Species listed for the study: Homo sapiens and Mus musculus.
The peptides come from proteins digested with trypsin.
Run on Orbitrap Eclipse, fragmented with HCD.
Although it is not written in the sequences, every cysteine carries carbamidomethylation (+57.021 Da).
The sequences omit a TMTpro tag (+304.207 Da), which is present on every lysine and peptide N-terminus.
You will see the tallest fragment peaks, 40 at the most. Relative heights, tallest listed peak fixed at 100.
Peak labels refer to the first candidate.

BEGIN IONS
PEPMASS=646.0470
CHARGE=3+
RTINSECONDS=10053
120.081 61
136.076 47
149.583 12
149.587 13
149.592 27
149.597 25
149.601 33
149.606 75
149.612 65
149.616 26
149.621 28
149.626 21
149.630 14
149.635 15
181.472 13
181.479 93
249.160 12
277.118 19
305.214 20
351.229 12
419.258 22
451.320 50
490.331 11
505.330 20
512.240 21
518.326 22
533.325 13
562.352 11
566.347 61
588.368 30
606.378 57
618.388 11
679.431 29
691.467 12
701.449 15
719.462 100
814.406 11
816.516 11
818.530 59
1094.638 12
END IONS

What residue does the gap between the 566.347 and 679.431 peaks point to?
That is a gap of 113.084, so it matches leucine or isoleucine (L/I) (residue mass 113.084).

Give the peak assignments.
451.320 y1 +K
566.347 y2 +D
679.431 y3 +L
505.330 b2 +SL
606.378 b3 +T
719.462 b4 +L
818.530 b5 +V
1094.638 b7 +FE
588.368 b3-H2O
701.449 b4-H2O
691.467 a4
277.118 FE internal
120.081 imm. F
136.076 imm. Y
305.214 cleaved tag

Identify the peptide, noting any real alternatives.
* SLTLVFEYLDK | very high

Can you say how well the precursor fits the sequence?
The theoretical value, m/z 646.0477, yields a relative error of -1.2 ppm.